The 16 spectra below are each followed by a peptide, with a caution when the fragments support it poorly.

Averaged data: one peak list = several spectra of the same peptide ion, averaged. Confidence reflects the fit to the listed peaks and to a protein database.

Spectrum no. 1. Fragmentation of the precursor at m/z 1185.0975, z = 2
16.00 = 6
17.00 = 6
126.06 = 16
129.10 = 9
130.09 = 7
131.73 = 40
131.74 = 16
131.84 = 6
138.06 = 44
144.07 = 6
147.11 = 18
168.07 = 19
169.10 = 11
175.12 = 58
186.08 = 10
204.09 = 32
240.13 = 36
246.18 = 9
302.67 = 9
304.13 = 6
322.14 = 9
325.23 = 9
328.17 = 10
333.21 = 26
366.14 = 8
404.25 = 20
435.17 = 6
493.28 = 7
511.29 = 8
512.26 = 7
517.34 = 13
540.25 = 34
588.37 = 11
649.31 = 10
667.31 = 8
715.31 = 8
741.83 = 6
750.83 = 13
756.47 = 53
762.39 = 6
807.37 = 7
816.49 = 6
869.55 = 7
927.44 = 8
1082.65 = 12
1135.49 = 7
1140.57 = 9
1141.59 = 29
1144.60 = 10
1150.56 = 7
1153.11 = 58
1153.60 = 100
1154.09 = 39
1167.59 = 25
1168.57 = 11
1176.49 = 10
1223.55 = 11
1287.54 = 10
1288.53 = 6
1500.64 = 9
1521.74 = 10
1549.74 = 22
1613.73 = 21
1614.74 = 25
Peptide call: GGGRPDMAQ[+15.9949]AGGTDAAALPAALASVK
Estimated probability: 90%
Modified residues: oxidation on Q9
Formula: C98H165N31O35S
Backbone bonds with an ion: 12 of 25
Fragment ions: y(8) = 756.47, int(PAA) = 240.13, b(6) = 540.25, y(3) = 333.21, b(18) 13C = 1614.74, b(18) = 1613.73, y(4) = 404.25, y(1) = 147.11, b(17)²⁺ = 750.83, y(5) = 517.34, y(12) = 1082.65, y(6) = 588.37, b(14) = 1287.54, b(4) = 328.17, b(17) = 1500.64, y(1)-H2O = 129.10, y(2) = 246.18, b(16)²⁺ = 715.31, int(PAALAS) = 511.29, a(6) = 512.26, b(18)²⁺ = 807.37, y(1)-NH3 = 130.09, y(9) = 869.55, b(14) 13C = 1288.53, b(17)-H2O²⁺ = 741.83

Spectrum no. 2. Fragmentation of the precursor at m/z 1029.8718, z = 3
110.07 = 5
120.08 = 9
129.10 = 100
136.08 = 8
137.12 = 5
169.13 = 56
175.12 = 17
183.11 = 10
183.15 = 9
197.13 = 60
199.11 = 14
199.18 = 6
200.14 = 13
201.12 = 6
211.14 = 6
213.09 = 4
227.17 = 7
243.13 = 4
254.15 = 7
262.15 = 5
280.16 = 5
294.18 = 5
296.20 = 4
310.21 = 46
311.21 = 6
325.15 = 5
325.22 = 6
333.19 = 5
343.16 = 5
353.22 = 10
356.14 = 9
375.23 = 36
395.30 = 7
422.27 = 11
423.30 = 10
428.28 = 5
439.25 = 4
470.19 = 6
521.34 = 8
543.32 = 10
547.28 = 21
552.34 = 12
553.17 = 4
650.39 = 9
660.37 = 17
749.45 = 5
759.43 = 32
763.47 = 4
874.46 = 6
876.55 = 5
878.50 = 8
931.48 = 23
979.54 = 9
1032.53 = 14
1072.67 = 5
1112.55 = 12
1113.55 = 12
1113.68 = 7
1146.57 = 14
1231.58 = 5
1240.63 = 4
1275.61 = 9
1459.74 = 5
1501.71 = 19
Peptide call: PVLLEPIMK[+8.0142]VEVETPEENTGDVIGDLSR
Estimated probability: 99%
Modified residues: a heavy SILAC label on K9
Formula: C128[13C]6H223N31[15N]2O47S
Backbone bonds with an ion: 16 of 27
Fragment ions: b(2) = 197.13, a(2) = 169.13, b(3) = 310.21, y(3) = 375.23, y(7) = 759.43, y(9) = 931.48, y(5) = 547.28, y(14) = 1501.71, y(6) = 660.37, y(1) = 175.12, y(10) = 1032.53, y(11) = 1146.57, int(TP) = 199.11, b(5) = 552.34, b(4) = 423.30, int(LS-H2O) = 183.11, int(PI-CO) = 183.15, y(12) = 1275.61, int(PEE) = 356.14, a(4) = 395.30, int(LL) = 227.17, int(LL-CO) = 199.18, int(LS) = 201.12, int(PI) = 211.14, y(8) = 874.46, b(3) 13C = 311.21, int(PEEN) = 470.19, y(2) = 262.15, int(LE) = 243.13

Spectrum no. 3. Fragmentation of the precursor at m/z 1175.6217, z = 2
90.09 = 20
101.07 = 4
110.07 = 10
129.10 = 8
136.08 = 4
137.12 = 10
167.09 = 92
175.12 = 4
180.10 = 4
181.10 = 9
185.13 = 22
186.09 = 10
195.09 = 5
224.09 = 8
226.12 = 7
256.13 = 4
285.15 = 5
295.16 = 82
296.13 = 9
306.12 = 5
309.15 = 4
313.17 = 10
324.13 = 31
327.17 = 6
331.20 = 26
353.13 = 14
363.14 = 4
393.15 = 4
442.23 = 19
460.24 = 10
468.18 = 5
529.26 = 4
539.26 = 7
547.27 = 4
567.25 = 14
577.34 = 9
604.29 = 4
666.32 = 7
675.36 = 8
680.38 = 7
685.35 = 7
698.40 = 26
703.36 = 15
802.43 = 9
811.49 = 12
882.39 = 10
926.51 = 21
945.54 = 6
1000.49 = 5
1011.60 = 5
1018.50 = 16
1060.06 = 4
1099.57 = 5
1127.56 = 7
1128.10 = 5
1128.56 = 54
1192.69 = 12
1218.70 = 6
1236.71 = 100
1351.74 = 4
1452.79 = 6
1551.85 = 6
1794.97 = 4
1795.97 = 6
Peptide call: KH[+57.0215]ESGVVTD[+57.0215]PQTVLPTTTLR[+57.0215]
Estimated probability: 40%
Could also be: KH[+57.0215]E[+57.0215]SGVVTDPQTVLPTTTLR[+57.0215] - 5%; KHE[+57.0215]SGVVTD[+57.0215]PQTVLPTTTLR[+57.0215] - 5%
The fragments leave the site open.
Fragment ions, assuming the first: imm. H = 110.07, b(4) = 539.26, y(16)-NH3 13C = 1795.97, imm. Q = 101.07, y(16)-NH3 = 1794.97, b(19)²⁺ = 1060.06

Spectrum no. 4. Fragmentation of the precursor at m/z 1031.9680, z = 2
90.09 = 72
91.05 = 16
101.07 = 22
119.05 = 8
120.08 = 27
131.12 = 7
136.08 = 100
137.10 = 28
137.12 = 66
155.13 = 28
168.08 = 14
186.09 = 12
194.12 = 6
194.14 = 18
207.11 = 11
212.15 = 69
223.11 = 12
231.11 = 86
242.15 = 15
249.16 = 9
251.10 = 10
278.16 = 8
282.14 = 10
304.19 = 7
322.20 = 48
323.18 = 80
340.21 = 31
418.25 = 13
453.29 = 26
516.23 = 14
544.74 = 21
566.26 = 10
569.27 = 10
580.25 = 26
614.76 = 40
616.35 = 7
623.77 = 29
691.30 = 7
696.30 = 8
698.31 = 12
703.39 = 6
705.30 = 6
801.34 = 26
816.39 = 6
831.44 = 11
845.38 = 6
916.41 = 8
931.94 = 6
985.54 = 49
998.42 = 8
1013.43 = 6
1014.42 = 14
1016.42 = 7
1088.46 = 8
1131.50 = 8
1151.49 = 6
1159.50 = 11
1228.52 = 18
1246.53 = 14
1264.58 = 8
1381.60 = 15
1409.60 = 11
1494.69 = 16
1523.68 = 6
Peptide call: [+57.0215]-FM[+57.0215]GR[+57.0215]DEFADGASYLQGK
Estimated probability: 20%
Could also be: FM[+57.0215]GR[+57.0215]DE[+57.0215]FADGASYLQGK - 10%; FM[+57.0215]GR[+57.0215]DEFAD[+57.0215]GASYLQGK - 10%; FM[+57.0215]GR[+57.0215]D[+57.0215]EFADGASYLQGK - 10%
The fragments leave the site open.
Fragment ions, assuming the first: imm. Y = 136.08, imm. F = 120.08, b(13)-NH3²⁺ = 801.34, imm. Q = 101.07

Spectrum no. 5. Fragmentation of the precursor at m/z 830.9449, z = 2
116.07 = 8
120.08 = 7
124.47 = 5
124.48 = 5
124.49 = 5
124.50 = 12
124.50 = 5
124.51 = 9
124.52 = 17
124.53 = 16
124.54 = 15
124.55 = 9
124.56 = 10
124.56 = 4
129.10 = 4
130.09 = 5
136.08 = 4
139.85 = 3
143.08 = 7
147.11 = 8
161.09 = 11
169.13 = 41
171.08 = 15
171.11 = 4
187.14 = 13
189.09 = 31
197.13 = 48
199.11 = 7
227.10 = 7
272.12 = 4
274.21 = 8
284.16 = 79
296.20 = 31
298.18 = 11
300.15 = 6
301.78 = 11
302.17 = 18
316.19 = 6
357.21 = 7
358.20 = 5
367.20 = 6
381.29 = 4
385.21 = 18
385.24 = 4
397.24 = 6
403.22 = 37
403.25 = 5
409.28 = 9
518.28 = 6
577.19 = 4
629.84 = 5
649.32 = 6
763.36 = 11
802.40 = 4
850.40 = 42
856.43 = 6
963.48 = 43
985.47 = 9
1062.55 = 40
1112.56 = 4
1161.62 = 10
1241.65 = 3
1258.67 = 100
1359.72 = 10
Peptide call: STLTPVVISNMDE[+14.0157]IK
Estimated probability: 95%
Modified residues: methylation on E13
Formula: C72H125N17O25S
Backbone bonds with an ion: 12 of 14
Fragment ions: b(3)-H2O = 284.16, int(PV) = 197.13, y(8) = 963.48, y(7) = 850.40, int(PV-CO) = 169.13, y(9) = 1062.55, b(4) = 403.22, int(PVV) = 296.20, b(2) = 189.09, b(4)-H2O = 385.21, b(3) = 302.17, b(2)-H2O = 171.08, y(6) = 763.36, int(TPV) = 298.18, a(2) = 161.09, y(10) = 1161.62, y(12) = 1359.72, int(PVVI) = 409.28, y(1) = 147.11, int(TP) = 199.11, y(5) = 649.32, int(TLT) = 316.19, int(TPVV) = 397.24, y(4) = 518.28, y(1)-NH3 = 130.09, y(11)²⁺ = 629.84, y(3) = 403.25, y(1)-H2O = 129.10, int(TP-CO) = 171.11, y(3)-H2O = 385.24

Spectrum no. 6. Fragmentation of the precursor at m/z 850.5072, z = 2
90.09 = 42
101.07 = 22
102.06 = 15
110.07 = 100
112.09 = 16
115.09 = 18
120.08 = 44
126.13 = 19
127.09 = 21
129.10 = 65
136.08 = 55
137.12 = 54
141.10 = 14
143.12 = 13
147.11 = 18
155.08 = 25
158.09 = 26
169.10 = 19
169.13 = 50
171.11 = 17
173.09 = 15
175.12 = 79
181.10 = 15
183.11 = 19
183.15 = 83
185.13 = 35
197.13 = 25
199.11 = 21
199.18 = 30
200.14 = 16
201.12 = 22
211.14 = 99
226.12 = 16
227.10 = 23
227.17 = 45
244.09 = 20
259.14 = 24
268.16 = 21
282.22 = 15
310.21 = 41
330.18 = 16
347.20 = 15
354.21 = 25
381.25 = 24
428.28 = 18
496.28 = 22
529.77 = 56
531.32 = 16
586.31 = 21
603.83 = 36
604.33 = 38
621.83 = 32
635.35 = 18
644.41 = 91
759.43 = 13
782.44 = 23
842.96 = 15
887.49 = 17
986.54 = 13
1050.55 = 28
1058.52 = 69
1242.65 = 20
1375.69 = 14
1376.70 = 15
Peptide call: LLLVK[+8.0142]DIDIQSPTAR[+10.0083]
Estimated probability: 60%
Fragment ions: b(2) = 227.17, y(1) = 185.13, a(2) = 199.18, y(7) = 782.44, imm. Q = 101.07

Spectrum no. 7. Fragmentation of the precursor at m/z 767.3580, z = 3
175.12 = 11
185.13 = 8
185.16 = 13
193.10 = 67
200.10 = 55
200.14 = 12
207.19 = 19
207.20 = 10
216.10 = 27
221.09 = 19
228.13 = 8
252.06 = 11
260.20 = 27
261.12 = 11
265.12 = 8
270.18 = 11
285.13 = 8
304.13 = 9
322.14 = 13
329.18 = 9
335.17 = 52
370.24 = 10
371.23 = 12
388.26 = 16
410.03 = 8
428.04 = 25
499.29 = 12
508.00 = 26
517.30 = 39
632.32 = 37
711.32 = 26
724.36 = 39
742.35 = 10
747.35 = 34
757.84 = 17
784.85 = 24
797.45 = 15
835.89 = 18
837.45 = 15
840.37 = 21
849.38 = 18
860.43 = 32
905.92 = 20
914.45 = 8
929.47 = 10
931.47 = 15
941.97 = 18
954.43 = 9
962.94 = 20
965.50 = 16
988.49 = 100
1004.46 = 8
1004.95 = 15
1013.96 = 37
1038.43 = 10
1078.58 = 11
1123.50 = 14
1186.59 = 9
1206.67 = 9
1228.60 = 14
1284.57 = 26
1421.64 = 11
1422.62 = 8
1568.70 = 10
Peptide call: AAGY[+79.9663]TNIEFHKGALDDEQLK
Estimated probability: 85%
Could also be: AAGYT[+79.9663]NIEFHKGALDDEQLK - 15%
The fragments leave the site open.
Modified residues: phosphorylation on Y4
Formula: C98H151N26O36P
Backbone bonds with an ion: 10 of 19
Fragment ions, assuming the first: y(9) = 988.49, b(3) = 200.10, y(4) = 517.30, y(5) = 632.32, y(6) = 747.35, y(7) = 860.43, y(2) = 260.20, y(3) = 388.26, y(8) = 931.47, y(3)-NH3 = 371.23, y(4)-H2O = 499.29, y(3)-H2O = 370.24, y(16)²⁺ = 929.47, int(TNI) = 329.18, y(8)-NH3 = 914.45, b(13)-H2O = 1422.62

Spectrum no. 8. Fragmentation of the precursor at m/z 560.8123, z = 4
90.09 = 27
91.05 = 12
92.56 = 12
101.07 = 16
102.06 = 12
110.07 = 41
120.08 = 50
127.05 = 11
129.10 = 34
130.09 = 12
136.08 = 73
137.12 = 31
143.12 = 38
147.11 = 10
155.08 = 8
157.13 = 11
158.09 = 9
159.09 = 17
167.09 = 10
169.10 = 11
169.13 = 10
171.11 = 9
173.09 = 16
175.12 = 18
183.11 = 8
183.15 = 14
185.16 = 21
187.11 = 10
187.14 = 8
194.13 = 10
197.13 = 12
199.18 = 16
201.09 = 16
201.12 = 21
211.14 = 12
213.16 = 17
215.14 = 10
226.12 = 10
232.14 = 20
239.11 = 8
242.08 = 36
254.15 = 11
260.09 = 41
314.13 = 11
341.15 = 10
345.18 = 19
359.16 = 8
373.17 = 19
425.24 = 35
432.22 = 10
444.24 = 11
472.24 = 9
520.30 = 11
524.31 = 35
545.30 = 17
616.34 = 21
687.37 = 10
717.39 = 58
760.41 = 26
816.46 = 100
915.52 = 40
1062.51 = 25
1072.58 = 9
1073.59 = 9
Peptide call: IFAGGDIIR[+10.0083]GSDLVVTAIAEGR
Estimated probability: 90%
Modified residues: a heavy SILAC label on R9
Formula: C92[13C]6H164N24[15N]4O31
Backbone bonds with an ion: 8 of 21
Fragment ions: y(8) = 816.46, y(7) = 717.39, imm. F = 120.08, int(GSD) = 260.09, y(9) = 915.52, int(GSD-H2O) = 242.08, y(6) = 616.34, y(2) = 232.14, int(GSDL) = 373.17, y(1) = 175.12, y(5) = 545.30, imm. E = 102.06, y(4) = 432.22, y(1)-NH3 = 158.09

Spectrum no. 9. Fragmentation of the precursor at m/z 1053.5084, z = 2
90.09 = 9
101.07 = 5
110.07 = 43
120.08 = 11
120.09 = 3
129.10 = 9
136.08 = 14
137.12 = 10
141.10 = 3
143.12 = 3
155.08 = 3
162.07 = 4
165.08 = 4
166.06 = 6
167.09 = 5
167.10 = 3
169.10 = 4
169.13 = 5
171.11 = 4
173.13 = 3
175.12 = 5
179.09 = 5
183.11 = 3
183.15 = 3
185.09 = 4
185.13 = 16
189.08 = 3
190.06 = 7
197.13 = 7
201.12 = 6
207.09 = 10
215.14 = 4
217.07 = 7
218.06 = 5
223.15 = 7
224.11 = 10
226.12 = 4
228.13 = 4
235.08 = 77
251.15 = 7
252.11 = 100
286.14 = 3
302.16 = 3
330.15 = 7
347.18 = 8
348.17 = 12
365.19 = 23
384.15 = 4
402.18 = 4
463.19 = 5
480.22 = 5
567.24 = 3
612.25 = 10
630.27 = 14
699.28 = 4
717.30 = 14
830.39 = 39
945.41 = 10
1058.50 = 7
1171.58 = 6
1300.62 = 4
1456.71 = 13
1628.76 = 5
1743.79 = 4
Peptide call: NHLNGNGVEIIDISPMGC[+57.0215]R[+10.0083]
Estimated probability: 99%
Modified residues: carbamidomethylation on C18 and a heavy SILAC label on R19
Formula: C80[13C]6H142N24[15N]4O29S2
Backbone bonds with an ion: 12 of 18
Fragment ions: b(2) = 252.11, b(2)-NH3 = 235.08, imm. H = 110.07, y(7) = 830.39, b(3) = 365.19, y(1) = 185.13, y(6) = 717.30, y(5) = 630.27, y(13) = 1456.71, b(3)-NH3 = 348.17, y(8) = 945.41, a(2) = 224.11, b(3)-H2O = 347.18, y(9) = 1058.50, int(HL) = 251.15, int(GC[+57.0215]-CO) = 190.06, int(HL-CO) = 223.15, int(IS) = 201.12, y(10) = 1171.58, int(GC[+57.0215]) = 218.06, y(11) = 1300.62, y(3) = 402.18, int(SP) = 185.09, int(LN) = 228.13, int(IS-H2O) = 183.11, int(IS-CO) = 173.13, int(GVE) = 286.14

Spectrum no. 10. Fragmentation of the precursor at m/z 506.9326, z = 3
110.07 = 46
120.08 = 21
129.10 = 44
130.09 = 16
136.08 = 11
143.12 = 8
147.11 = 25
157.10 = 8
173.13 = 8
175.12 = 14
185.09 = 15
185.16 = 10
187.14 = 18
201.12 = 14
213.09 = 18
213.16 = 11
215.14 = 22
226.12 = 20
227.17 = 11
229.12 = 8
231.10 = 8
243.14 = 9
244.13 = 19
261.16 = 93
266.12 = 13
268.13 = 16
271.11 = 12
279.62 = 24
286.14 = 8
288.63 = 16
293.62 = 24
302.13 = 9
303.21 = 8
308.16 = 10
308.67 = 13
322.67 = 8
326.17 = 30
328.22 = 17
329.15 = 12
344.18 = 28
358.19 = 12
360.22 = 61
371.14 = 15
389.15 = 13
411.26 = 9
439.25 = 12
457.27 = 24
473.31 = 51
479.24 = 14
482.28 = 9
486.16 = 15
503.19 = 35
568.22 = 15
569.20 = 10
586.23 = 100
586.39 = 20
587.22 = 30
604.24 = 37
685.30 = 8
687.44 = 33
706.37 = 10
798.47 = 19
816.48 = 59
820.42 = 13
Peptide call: PSTCNTVETLLVNK
Estimated probability: 99%
Modified residues: none
Formula: C64H111N17O23S
Backbone bonds with an ion: 12 of 13
Fragment ions: b(6)-H2O = 586.23, y(2) = 261.16, y(3) = 360.22, y(7) = 816.48, y(4) = 473.31, y(1)-H2O = 129.10, b(6) = 604.24, b(5) = 503.19, y(6) = 687.44, int(ETL-H2O) = 326.17, int(ETL) = 344.18, y(1) = 147.11, int(ETLL) = 457.27, int(TL) = 215.14, y(5) = 586.39, y(7)-H2O = 798.47, y(2)-NH3 = 244.13, int(ET-H2O) = 213.09, int(TL-CO) = 187.14, int(TLL) = 328.22, b(3)-H2O = 268.13, y(1)-NH3 = 130.09, b(5)-NH3 = 486.16, b(2) = 185.09, b(4)-H2O = 371.14, int(TV) = 201.12, b(4) = 389.15, int(LL) = 227.17, int(LV) = 213.16, int(LV-CO) = 185.16, y(2)-H2O = 243.14, a(2) = 157.10, int(VE) = 229.12, b(7)-H2O = 685.30, b(3) = 286.14, int(TV-CO) = 173.13, int(ET) = 231.10

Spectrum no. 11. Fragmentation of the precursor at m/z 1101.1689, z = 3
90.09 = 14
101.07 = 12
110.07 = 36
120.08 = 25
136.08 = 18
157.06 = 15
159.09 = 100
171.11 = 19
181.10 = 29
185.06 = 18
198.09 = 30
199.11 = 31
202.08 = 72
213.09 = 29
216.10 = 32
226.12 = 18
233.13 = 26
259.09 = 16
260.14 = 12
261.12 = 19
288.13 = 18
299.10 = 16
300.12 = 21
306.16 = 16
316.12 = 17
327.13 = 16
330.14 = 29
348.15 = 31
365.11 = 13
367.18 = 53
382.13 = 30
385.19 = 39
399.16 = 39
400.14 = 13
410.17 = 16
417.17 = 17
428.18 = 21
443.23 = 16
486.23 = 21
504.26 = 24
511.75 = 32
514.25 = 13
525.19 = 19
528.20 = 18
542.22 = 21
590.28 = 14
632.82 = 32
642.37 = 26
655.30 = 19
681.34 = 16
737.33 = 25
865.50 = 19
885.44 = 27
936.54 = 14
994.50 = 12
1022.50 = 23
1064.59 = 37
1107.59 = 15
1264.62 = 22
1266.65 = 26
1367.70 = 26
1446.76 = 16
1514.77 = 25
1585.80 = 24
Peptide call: SNNTEPTWFPDSQN[+0.9840]LAFTSDQ[+0.9840]AGRPQVYK[+0.9840]
Estimated probability: 10%
Could also be: SNNTEPTWFPDSQ[+0.9840]N[+0.9840]LAFTSDQAGRPQVYK[+0.9840] - 5%; SNNTEPTWFPDSQN[+0.9840]LAFTSDQAGRPQ[+0.9840]VYK[+0.9840] - 5%; SNNTEPTWFPDSQ[+0.9840]NLAFTSDQ[+0.9840]AGRPQVYK[+0.9840] - 5%
The fragments leave the site open.
Fragment ions, assuming the first: imm. W = 159.09, b(2) = 202.08, int(PTW-H2O) = 367.18, int(PTW) = 385.19, b(4)-H2O = 399.16, int(NNT) = 330.14, imm. F = 120.08, int(PDS) = 300.12, int(PDSQ) = 428.18, b(5)-H2O = 528.20, a(3) = 288.13, imm. Y = 136.08, b(2)-NH3 = 185.06, b(3) = 316.12, b(4) = 417.17, b(3)-NH3 = 299.10, b(4)-NH3 = 400.14, imm. Q = 101.07

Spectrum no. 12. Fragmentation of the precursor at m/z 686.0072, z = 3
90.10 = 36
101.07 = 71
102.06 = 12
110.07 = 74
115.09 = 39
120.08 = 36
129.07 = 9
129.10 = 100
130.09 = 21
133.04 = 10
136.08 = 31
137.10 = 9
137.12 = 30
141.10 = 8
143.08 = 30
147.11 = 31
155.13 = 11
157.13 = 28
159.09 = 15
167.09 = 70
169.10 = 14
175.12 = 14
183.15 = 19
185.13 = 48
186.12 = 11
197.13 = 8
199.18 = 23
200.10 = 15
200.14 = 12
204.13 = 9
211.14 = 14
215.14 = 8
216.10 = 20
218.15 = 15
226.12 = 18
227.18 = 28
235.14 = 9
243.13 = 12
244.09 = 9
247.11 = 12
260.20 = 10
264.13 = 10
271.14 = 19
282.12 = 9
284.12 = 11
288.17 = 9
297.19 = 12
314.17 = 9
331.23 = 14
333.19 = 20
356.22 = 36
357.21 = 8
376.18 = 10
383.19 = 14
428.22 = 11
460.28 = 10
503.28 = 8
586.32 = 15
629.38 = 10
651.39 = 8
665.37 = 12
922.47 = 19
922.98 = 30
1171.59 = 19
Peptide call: AAQYVASH[+57.0215]PGEVC[+57.0215]PAKWK
Estimated probability: 90%
Modified residues: carbamidomethylation on H8 and carbamidomethylation on C13
Formula: C92H138N26O26S
Backbone bonds with an ion: 6 of 17
Fragment ions: y(1)-H2O = 129.10, imm. H = 110.07, imm. Q = 101.07, a(2) = 115.09, y(1) = 147.11, imm. Y = 136.08, b(2) = 143.08, y(1)-NH3 = 130.09, y(2) = 333.19, b(3) = 271.14, y(10) = 1171.59, imm. W = 159.09, int(PGEV) = 383.19, int(PAK) = 297.19, imm. E = 102.06, int(PGE) = 284.12, y(5) = 629.38, imm. C(cam) = 133.04

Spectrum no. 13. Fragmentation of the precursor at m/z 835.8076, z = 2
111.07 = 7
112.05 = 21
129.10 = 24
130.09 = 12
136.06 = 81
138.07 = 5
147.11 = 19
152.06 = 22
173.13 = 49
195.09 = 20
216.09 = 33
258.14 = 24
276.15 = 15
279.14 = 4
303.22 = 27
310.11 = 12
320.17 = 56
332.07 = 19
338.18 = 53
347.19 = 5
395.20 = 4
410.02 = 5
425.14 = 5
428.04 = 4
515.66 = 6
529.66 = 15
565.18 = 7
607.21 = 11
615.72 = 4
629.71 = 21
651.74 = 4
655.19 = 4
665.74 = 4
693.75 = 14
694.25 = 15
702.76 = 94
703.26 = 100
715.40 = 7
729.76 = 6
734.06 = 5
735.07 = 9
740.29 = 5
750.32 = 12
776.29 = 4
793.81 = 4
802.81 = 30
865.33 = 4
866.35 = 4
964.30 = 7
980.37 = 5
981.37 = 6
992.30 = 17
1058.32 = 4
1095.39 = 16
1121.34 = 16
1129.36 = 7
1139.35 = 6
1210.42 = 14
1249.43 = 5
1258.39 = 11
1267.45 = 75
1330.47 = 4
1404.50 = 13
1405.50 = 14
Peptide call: SIHGDDDDH[+79.9663]DHAEK
Estimated probability: 90%
Modified residues: phosphorylation on H9
Formula: C63H92N21O31P
Backbone bonds with an ion: 6 of 13
Fragment ions: b(3)-H2O = 320.17, b(3) = 338.18, a(2) = 173.13, y(1)-H2O = 129.10, y(2)-H2O = 258.14, y(1) = 147.11, y(2) = 276.15, int(HGD) = 310.11, y(1)-NH3 = 130.09, y(10)-H2O = 1258.39, y(3) = 347.19, int(HGDD) = 425.14, b(7) = 740.29, b(4) = 395.20

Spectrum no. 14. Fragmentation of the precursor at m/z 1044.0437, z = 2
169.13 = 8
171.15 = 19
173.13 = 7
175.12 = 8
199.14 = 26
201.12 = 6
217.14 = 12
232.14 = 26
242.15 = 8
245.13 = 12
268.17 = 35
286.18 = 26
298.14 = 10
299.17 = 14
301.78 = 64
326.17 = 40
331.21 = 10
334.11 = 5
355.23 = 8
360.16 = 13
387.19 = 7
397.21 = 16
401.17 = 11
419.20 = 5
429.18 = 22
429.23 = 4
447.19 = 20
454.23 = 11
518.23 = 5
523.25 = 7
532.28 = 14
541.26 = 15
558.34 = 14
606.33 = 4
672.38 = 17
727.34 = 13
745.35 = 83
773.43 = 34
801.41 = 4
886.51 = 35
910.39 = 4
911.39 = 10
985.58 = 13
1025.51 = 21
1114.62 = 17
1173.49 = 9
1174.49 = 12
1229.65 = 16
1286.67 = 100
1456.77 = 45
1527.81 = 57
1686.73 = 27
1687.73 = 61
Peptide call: LMDSIAK[+42.0106]GDEVLTNGGLVGR
Estimated probability: 99%
Modified residues: acetylation on K7
Formula: C88H151N25O31S
Backbone bonds with an ion: 16 of 19
Fragment ions: y(13) = 1286.67, y(15) = 1527.81, y(14) = 1456.77, y(9) = 886.51, y(8) = 773.43, y(2) = 232.14, b(4)-H2O = 429.18, b(4) = 447.19, y(7) = 672.38, y(11) = 1114.62, y(12) = 1229.65, int(AK[+42.0106]G) = 299.17, y(6) = 558.34, b(3) = 360.16, y(10) = 985.58, a(2) = 217.14, b(2) = 245.13, int(GDEV) = 401.17, y(3) = 331.21, int(AK[+42.0106]) = 242.15, y(1) = 175.12, int(IAK[+42.0106]) = 355.23, int(DSIA) = 387.19, int(SI-CO) = 173.13, int(SI) = 201.12, int(MDS) = 334.11, a(4) = 419.20, b(7) = 801.41, y(12)-H2O²⁺ = 606.33

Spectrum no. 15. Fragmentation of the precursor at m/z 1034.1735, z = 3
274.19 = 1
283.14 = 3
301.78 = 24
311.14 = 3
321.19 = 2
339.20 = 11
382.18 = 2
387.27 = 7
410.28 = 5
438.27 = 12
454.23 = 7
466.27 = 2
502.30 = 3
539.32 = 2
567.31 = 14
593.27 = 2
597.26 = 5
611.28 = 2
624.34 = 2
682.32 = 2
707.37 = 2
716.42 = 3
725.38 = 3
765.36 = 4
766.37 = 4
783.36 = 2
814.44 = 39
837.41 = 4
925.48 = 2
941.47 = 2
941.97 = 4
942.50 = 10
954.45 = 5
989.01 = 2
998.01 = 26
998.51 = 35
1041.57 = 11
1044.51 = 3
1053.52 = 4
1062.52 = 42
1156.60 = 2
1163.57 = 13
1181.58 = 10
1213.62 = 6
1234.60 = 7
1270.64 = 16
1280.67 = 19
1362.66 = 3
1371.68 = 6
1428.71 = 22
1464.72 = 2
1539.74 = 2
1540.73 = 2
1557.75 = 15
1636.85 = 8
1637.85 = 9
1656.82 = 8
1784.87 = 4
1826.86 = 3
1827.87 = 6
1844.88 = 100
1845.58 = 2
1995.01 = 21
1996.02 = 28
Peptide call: T[+79.9663]DINQALNRLPQVEGTGGDVQPSQDLVR
Estimated probability: 99%
Modified residues: phosphorylation on T1
Formula: C126H211N40O49P
Backbone bonds with an ion: 16 of 27
Fragment ions: y(7) = 814.44, y(19)²⁺ 13C = 998.51, y(19) 13C = 1996.02, y(19)²⁺ = 998.01, y(14) = 1428.71, y(19) = 1995.01, y(24)-NH3²⁺ = 1280.67, y(12) = 1270.64, y(15) = 1557.75, int(LPQV) = 438.27, y(9) = 1041.57, int(LPQ) = 339.20, y(8) = 942.50, y(16) = 1656.82, int(PQVE) = 454.23, y(3) = 387.27, y(13) = 1371.68, y(11) = 1213.62, y(17) = 1784.87, y(18)²⁺ 13C = 941.97, y(4) = 502.30, y(10) = 1156.60, y(8)-NH3 = 925.48, y(18)²⁺ = 941.47, y(15)-NH3 = 1540.73, y(19)-H2O²⁺ = 989.01, y(15)-H2O = 1539.74, y(2) = 274.19

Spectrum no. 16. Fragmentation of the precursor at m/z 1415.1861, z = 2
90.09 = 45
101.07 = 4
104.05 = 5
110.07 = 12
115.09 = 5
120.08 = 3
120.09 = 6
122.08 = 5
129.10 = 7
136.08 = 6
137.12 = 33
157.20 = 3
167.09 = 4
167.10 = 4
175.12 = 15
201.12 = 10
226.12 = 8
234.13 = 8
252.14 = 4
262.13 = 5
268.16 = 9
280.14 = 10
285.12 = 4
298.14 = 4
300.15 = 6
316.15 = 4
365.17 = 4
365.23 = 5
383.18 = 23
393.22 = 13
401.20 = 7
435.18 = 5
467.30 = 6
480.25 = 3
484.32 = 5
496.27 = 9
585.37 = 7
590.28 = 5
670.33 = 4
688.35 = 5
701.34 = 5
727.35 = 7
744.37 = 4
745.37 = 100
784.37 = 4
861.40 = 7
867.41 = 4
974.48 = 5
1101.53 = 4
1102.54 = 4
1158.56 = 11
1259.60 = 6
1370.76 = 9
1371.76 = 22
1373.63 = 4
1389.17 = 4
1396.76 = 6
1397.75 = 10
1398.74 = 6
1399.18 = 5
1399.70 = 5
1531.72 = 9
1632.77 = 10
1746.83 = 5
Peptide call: MK[+8.0142]DLSSNTQALTGTNTGGAIDGVSTTDR[+10.0083]
Estimated probability: 99%
Modified residues: a heavy SILAC label on K2 and a heavy SILAC label on R28
Formula: C100[13C]12H191N29[15N]6O47S
Backbone bonds with an ion: 14 of 27
Fragment ions: y(7) = 745.37, b(3) = 383.18, y(12) = 1158.56, y(17) = 1632.77, b(4) = 496.27, y(16) = 1531.72, b(2) = 268.16, y(3) = 401.20, y(7)-H2O = 727.35, y(13) = 1259.60, y(2) = 300.15, y(6) = 688.35, imm. M = 104.05, int(K[+8.0142]DL) = 365.23, b(3)-H2O = 365.17, imm. Q = 101.07, y(11) 13C = 1102.54, b(8)-H2O = 867.41, int(DLS-H2O) = 298.14, b(6) = 670.33, int(DLS) = 316.15, b(7) = 784.37, y(11) = 1101.53

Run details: Organism of origin: Escherichia coli. The peptide ions were fragmented by HCD.